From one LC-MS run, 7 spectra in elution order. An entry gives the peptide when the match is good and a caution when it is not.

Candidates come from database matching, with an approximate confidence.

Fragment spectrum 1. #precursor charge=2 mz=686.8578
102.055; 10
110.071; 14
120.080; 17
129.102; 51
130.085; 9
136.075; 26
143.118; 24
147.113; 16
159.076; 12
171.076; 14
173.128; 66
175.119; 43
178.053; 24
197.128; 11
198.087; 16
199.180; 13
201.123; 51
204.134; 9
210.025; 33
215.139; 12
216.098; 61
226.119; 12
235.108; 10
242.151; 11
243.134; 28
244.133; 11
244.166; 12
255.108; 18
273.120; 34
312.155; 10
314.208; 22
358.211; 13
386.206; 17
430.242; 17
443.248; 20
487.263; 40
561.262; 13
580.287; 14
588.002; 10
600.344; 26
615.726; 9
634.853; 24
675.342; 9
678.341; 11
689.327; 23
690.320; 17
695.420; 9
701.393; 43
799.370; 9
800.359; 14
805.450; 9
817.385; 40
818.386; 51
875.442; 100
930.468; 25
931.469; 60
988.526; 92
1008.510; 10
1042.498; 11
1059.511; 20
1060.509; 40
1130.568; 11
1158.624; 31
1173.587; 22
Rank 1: SLLEIQQE[+57.0215]EAR - 35% / SLLEIQQEE[+57.0215]AR - 35%
The fragments leave the site open.
Peak annotations (best match):
102.055; 10 Imm-E
110.071; 14 n/a
120.080; 17 n/a
129.102; 51 n/a
130.085; 9 n/a
136.075; 26 n/a
143.118; 24 n/a
147.113; 16 n/a
159.076; 12 n/a
171.076; 14 n/a
173.128; 66 a(2)
175.119; 43 y(1)
178.053; 24 n/a
197.128; 11 n/a
198.087; 16 n/a
199.180; 13 n/a
201.123; 51 b(2)
204.134; 9 n/a
210.025; 33 n/a
215.139; 12 n/a
216.098; 61 n/a
226.119; 12 n/a
235.108; 10 n/a
242.151; 11 n/a
243.134; 28 n/a
244.133; 11 n/a
244.166; 12 n/a
255.108; 18 n/a
273.120; 34 n/a
312.155; 10 n/a
314.208; 22 b(3)
358.211; 13 n/a
386.206; 17 n/a
430.242; 17 n/a
443.248; 20 b(4)
487.263; 40 n/a
561.262; 13 y(4)
580.287; 14 n/a
588.002; 10 n/a
600.344; 26 n/a
615.726; 9 n/a
634.853; 24 n/a
675.342; 9 n/a
678.341; 11 p-NH3++
689.327; 23 y(5)
690.320; 17 n/a
695.420; 9 n/a
701.393; 43 n/a
799.370; 9 y(6)-H2O
800.359; 14 y(6)-NH3
805.450; 9 n/a
817.385; 40 y(6)
818.386; 51 n/a
875.442; 100 n/a
930.468; 25 y(7)
931.469; 60 n/a
988.526; 92 n/a
1008.510; 10 n/a
1042.498; 11 y(8)-NH3
1059.511; 20 y(8)
1060.509; 40 n/a
1130.568; 11 n/a
1158.624; 31 n/a
1173.587; 22 n/a

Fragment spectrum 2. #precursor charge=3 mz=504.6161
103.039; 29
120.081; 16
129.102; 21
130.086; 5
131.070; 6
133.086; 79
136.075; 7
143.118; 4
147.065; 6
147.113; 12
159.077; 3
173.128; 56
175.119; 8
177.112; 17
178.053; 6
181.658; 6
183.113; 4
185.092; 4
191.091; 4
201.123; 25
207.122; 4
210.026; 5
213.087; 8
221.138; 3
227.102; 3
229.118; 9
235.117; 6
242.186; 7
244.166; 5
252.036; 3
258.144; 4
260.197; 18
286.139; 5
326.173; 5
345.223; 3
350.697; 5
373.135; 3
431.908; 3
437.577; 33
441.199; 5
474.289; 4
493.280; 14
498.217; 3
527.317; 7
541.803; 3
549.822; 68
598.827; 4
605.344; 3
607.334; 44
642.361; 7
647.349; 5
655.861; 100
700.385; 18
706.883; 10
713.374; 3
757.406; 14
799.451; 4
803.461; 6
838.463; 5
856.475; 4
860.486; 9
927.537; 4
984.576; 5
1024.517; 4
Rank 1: VEGE[+57.0215]IKVPEVDIK - 30% / VEGEIK[+57.0215]VPEVDIK - 20% / VEGEIKVPE[+57.0215]VDIK - 15%
The fragments leave the site open.
Peak annotations (best match):
103.039; 29 n/a
120.081; 16 n/a
129.102; 21 y(1)-H2O
130.086; 5 y(1)-NH3
131.070; 6 n/a
133.086; 79 n/a
136.075; 7 n/a
143.118; 4 n/a
147.065; 6 n/a
147.113; 12 y(1)
159.077; 3 n/a
173.128; 56 n/a
175.119; 8 n/a
177.112; 17 n/a
178.053; 6 n/a
181.658; 6 n/a
183.113; 4 n/a
185.092; 4 n/a
191.091; 4 n/a
201.123; 25 a(2)
207.122; 4 n/a
210.026; 5 n/a
213.087; 8 n/a
221.138; 3 n/a
227.102; 3 n/a
229.118; 9 b(2)
235.117; 6 n/a
242.186; 7 y(2)-H2O
244.166; 5 n/a
252.036; 3 n/a
258.144; 4 a(3)
260.197; 18 y(2)
286.139; 5 b(3)
326.173; 5 n/a
345.223; 3 n/a
350.697; 5 y(6)++
373.135; 3 n/a
431.908; 3 n/a
437.577; 33 n/a
441.199; 5 n/a
474.289; 4 y(4)
493.280; 14 n/a
498.217; 3 n/a
527.317; 7 n/a
541.803; 3 n/a
549.822; 68 n/a
598.827; 4 n/a
605.344; 3 y(10)-NH3++
607.334; 44 n/a
642.361; 7 y(11)++
647.349; 5 n/a
655.861; 100 n/a
700.385; 18 y(6)
706.883; 10 y(12)++
713.374; 3 b(6)
757.406; 14 n/a
799.451; 4 y(7)
803.461; 6 n/a
838.463; 5 n/a
856.475; 4 n/a
860.486; 9 n/a
927.537; 4 y(8)
984.576; 5 n/a
1024.517; 4 n/a

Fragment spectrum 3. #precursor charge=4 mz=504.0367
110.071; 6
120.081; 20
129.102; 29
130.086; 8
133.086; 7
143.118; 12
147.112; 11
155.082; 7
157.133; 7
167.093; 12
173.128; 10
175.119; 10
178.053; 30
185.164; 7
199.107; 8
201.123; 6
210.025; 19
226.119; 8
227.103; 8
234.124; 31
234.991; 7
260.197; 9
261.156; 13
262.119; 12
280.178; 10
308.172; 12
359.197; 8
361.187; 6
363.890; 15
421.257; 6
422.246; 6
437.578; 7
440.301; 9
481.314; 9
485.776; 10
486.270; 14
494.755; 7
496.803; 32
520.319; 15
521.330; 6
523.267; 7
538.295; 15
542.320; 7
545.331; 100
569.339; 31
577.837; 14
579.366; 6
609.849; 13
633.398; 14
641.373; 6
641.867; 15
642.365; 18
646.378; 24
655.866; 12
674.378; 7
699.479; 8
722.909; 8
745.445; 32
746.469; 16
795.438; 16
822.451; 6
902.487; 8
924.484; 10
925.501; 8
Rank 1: [+57.0215]-RLLEPEEPGLSRPPLPR - 55% / RLLE[+57.0215]PEEPGLSRPPLPR - 5%
The fragments leave the site open.
Peak annotations (best match):
110.071; 6 n/a
120.081; 20 n/a
129.102; 29 n/a
130.086; 8 n/a
133.086; 7 n/a
143.118; 12 n/a
147.112; 11 n/a
155.082; 7 n/a
157.133; 7 n/a
167.093; 12 n/a
173.128; 10 n/a
175.119; 10 y(1)
178.053; 30 n/a
185.164; 7 n/a
199.107; 8 n/a
201.123; 6 n/a
210.025; 19 n/a
226.119; 8 n/a
227.103; 8 n/a
234.124; 31 n/a
234.991; 7 n/a
260.197; 9 n/a
261.156; 13 n/a
262.119; 12 n/a
280.178; 10 n/a
308.172; 12 n/a
359.197; 8 n/a
361.187; 6 n/a
363.890; 15 y(10)+++
421.257; 6 n/a
422.246; 6 n/a
437.578; 7 n/a
440.301; 9 b(3)
481.314; 9 n/a
485.776; 10 n/a
486.270; 14 n/a
494.755; 7 n/a
496.803; 32 y(9)++
520.319; 15 n/a
521.330; 6 n/a
523.267; 7 n/a
538.295; 15 n/a
542.320; 7 n/a
545.331; 100 y(10)++
569.339; 31 b(4)
577.837; 14 n/a
579.366; 6 y(5)
609.849; 13 y(11)++
633.398; 14 n/a
641.373; 6 n/a
641.867; 15 n/a
642.365; 18 n/a
646.378; 24 n/a
655.866; 12 n/a
674.378; 7 y(12)++
699.479; 8 n/a
722.909; 8 y(13)++
745.445; 32 n/a
746.469; 16 n/a
795.438; 16 b(6)
822.451; 6 n/a
902.487; 8 n/a
924.484; 10 b(7)
925.501; 8 n/a

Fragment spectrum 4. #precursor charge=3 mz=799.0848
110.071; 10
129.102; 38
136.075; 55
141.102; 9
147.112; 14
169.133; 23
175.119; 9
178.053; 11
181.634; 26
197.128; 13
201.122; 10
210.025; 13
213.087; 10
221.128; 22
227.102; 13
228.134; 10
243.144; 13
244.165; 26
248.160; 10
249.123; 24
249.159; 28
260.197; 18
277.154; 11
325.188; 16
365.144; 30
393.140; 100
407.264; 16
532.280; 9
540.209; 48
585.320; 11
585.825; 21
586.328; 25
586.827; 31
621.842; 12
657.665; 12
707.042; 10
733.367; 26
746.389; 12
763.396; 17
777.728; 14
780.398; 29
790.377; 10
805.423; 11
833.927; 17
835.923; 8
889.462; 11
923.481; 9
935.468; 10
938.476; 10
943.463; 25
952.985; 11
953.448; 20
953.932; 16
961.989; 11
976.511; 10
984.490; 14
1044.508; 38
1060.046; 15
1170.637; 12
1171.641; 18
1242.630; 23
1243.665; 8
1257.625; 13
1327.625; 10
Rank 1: YIPVQQGPVGVNVTYGGDH[+57.0215]IPK - 25% / YIPVQQGPVGVNVTYGGD[+57.0215]HIPK - 15%
The fragments leave the site open.
Peak annotations (best match):
110.071; 10 Imm-H
129.102; 38 y(1)-H2O
136.075; 55 Imm-Y
141.102; 9 n/a
147.112; 14 y(1)
169.133; 23 n/a
175.119; 9 n/a
178.053; 11 n/a
181.634; 26 n/a
197.128; 13 n/a
201.122; 10 n/a
210.025; 13 n/a
213.087; 10 n/a
221.128; 22 n/a
227.102; 13 n/a
228.134; 10 n/a
243.144; 13 n/a
244.165; 26 y(2)
248.160; 10 n/a
249.123; 24 n/a
249.159; 28 a(2)
260.197; 18 n/a
277.154; 11 b(2)
325.188; 16 int(PVQ)
365.144; 30 n/a
393.140; 100 int(YGGD)
407.264; 16 n/a
532.280; 9 n/a
540.209; 48 n/a
585.320; 11 n/a
585.825; 21 n/a
586.328; 25 n/a
586.827; 31 n/a
621.842; 12 n/a
657.665; 12 n/a
707.042; 10 n/a
733.367; 26 n/a
746.389; 12 n/a
763.396; 17 n/a
777.728; 14 n/a
780.398; 29 y(7)
790.377; 10 n/a
805.423; 11 y(15)++
833.927; 17 y(16)++
835.923; 8 n/a
889.462; 11 n/a
923.481; 9 n/a
935.468; 10 n/a
938.476; 10 n/a
943.463; 25 y(8)
952.985; 11 y(18)-H2O++
953.448; 20 n/a
953.932; 16 n/a
961.989; 11 y(18)++
976.511; 10 n/a
984.490; 14 n/a
1044.508; 38 y(9)
1060.046; 15 y(20)++
1170.637; 12 n/a
1171.641; 18 n/a
1242.630; 23 n/a
1243.665; 8 n/a
1257.625; 13 y(11)
1327.625; 10 n/a

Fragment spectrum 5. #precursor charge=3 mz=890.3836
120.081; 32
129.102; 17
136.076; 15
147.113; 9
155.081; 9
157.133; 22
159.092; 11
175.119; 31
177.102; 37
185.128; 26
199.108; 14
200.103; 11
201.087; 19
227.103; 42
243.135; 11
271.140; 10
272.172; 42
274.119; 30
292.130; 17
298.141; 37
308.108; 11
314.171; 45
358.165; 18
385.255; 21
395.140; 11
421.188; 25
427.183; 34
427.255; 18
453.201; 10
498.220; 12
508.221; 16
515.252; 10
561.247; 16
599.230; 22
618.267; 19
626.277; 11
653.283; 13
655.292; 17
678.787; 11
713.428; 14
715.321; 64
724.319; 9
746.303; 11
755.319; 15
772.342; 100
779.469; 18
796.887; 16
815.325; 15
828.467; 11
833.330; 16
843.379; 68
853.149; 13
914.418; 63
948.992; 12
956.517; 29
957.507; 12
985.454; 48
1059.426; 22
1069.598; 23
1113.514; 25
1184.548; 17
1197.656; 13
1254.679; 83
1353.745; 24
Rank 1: [+57.0215]-FSFC[+57.0215]FSPEPEAEAQAAAGPGPC[+57.0215]ER - 70%
Peak annotations:
120.081; 32 Imm-F
129.102; 17 n/a
136.076; 15 n/a
147.113; 9 n/a
155.081; 9 int(GP)
157.133; 22 n/a
159.092; 11 n/a
175.119; 31 y(1)
177.102; 37 a(1)
185.128; 26 n/a
199.108; 14 int(PE-CO)
200.103; 11 int(AQ)
201.087; 19 int(EA)
227.103; 42 int(PE)
243.135; 11 n/a
271.140; 10 int(AQA)
272.172; 42 n/a
274.119; 30 b(2)-H2O
292.130; 17 b(2)
298.141; 37 int(PEA)
308.108; 11 int(FC[+57.0215])
314.171; 45 n/a
358.165; 18 y(6)++
385.255; 21 n/a
395.140; 11 int(SFC[+57.0215])
421.188; 25 b(3)-H2O
427.183; 34 int(EPEA)
427.255; 18 n/a
453.201; 10 int(PEPE)
498.220; 12 int(PEAEA)
508.221; 16 n/a
515.252; 10 n/a
561.247; 16 y(4)
599.230; 22 b(4)
618.267; 19 y(5)
626.277; 11 int(PEAEAQ)
653.283; 13 int(PEPEAE)
655.292; 17 n/a
678.787; 11 n/a
713.428; 14 n/a
715.321; 64 y(6)
724.319; 9 n/a
746.303; 11 b(5)
755.319; 15 y(7)-NH3
772.342; 100 y(7)
779.469; 18 n/a
796.887; 16 n/a
815.325; 15 b(6)-H2O
828.467; 11 n/a
833.330; 16 b(6)
843.379; 68 y(8)
853.149; 13 n/a
914.418; 63 y(9)
948.992; 12 n/a
956.517; 29 n/a
957.507; 12 n/a
985.454; 48 y(10)
1059.426; 22 b(8)
1069.598; 23 n/a
1113.514; 25 y(11)
1184.548; 17 y(12)
1197.656; 13 n/a
1254.679; 83 n/a
1353.745; 24 n/a

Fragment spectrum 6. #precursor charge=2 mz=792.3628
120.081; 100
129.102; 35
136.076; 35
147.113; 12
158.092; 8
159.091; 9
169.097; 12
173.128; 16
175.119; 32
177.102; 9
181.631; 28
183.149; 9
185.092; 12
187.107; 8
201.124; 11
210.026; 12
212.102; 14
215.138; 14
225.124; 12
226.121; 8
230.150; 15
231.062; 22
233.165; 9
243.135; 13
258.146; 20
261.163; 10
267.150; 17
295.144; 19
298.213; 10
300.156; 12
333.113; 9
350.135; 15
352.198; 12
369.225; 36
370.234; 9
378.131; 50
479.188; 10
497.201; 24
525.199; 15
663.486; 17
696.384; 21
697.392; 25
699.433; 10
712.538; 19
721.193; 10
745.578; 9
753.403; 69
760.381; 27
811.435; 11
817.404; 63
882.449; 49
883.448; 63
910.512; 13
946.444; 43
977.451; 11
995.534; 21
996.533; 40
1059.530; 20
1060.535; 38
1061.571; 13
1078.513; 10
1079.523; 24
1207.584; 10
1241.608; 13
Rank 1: [+27.9949]-SDFFLEGPFM[+15.9949]PPR - 75% / S[+27.9949]DFFLEGPFM[+15.9949]PPR - 10%
The fragments leave the site open.
Peak annotations (best match):
120.081; 100 Imm-F
129.102; 35 n/a
136.076; 35 n/a
147.113; 12 n/a
158.092; 8 y(1)-NH3
159.091; 9 n/a
169.097; 12 n/a
173.128; 16 n/a
175.119; 32 y(1)
177.102; 9 n/a
181.631; 28 n/a
183.149; 9 n/a
185.092; 12 n/a
187.107; 8 n/a
201.124; 11 n/a
210.026; 12 n/a
212.102; 14 n/a
215.138; 14 n/a
225.124; 12 n/a
226.121; 8 n/a
230.150; 15 n/a
231.062; 22 b(2)
233.165; 9 n/a
243.135; 13 n/a
258.146; 20 n/a
261.163; 10 n/a
267.150; 17 n/a
295.144; 19 n/a
298.213; 10 n/a
300.156; 12 int(LEG)
333.113; 9 n/a
350.135; 15 a(3)
352.198; 12 y(3)-NH3
369.225; 36 y(3)
370.234; 9 n/a
378.131; 50 b(3)
479.188; 10 n/a
497.201; 24 a(4)
525.199; 15 b(4)
663.486; 17 n/a
696.384; 21 y(6)-CH4SO
697.392; 25 n/a
699.433; 10 n/a
712.538; 19 n/a
721.193; 10 n/a
745.578; 9 n/a
753.403; 69 y(7)-CH4SO
760.381; 27 y(6)
811.435; 11 n/a
817.404; 63 y(7)
882.449; 49 y(8)-CH4SO
883.448; 63 n/a
910.512; 13 n/a
946.444; 43 y(8)
977.451; 11 n/a
995.534; 21 y(9)-CH4SO
996.533; 40 n/a
1059.530; 20 y(9)
1060.535; 38 n/a
1061.571; 13 n/a
1078.513; 10 n/a
1079.523; 24 n/a
1207.584; 10 n/a
1241.608; 13 n/a

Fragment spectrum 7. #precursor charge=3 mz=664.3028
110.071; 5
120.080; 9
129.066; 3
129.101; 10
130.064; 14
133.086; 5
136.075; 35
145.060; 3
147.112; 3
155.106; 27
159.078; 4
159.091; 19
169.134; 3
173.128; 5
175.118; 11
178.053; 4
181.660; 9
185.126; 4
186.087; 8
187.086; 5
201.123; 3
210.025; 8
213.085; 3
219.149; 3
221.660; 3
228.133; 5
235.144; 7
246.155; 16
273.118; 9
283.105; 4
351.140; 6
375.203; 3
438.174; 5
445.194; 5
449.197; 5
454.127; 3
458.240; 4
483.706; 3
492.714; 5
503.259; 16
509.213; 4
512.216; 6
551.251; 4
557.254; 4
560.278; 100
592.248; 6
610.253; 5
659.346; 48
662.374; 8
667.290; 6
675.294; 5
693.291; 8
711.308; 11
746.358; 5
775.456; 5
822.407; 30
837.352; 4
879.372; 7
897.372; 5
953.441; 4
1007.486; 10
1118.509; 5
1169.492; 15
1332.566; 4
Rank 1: [+27.9949]-NAHSATTWSGQYVGGAEAR - 40% / NAHS[+27.9949]ATTWSGQYVGGAEAR - 10%
The fragments leave the site open.
Peak annotations (best match):
110.071; 5 Imm-H
120.080; 9 n/a
129.066; 3 int(GA)
129.101; 10 n/a
130.064; 14 n/a
133.086; 5 n/a
136.075; 35 Imm-Y
145.060; 3 int(SG)
147.112; 3 n/a
155.106; 27 n/a
159.078; 4 int(SA)
159.091; 19 Imm-W
169.134; 3 n/a
173.128; 5 n/a
175.118; 11 y(1)
178.053; 4 n/a
181.660; 9 n/a
185.126; 4 n/a
186.087; 8 a(2)
187.086; 5 n/a
201.123; 3 n/a
210.025; 8 n/a
213.085; 3 n/a
219.149; 3 n/a
221.660; 3 n/a
228.133; 5 n/a
235.144; 7 n/a
246.155; 16 y(2)
273.118; 9 int(SGQ)
283.105; 4 n/a
351.140; 6 b(3)
375.203; 3 y(3)
438.174; 5 b(4)
445.194; 5 n/a
449.197; 5 b(8)++
454.127; 3 n/a
458.240; 4 n/a
483.706; 3 b(9)-H2O++
492.714; 5 b(9)++
503.259; 16 y(5)
509.213; 4 b(5)
512.216; 6 b(10)-H2O++
551.251; 4 n/a
557.254; 4 n/a
560.278; 100 y(6)
592.248; 6 b(6)-H2O
610.253; 5 b(6)
659.346; 48 y(7)
662.374; 8 n/a
667.290; 6 n/a
675.294; 5 n/a
693.291; 8 b(7)-H2O
711.308; 11 b(7)
746.358; 5 n/a
775.456; 5 n/a
822.407; 30 y(8)
837.352; 4 n/a
879.372; 7 b(8)-H2O
897.372; 5 b(8)
953.441; 4 n/a
1007.486; 10 y(10)
1118.509; 5 n/a
1169.492; 15 b(11)
1332.566; 4 b(12)

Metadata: The biological material was derived from Mus musculus. The sample: material: keratinocytes; genotype: Cre-inducible TurboID-MAP3K1 transgenic. Proteolysis was carried out with trypsin. Acquired on Orbitrap Eclipse with HCD.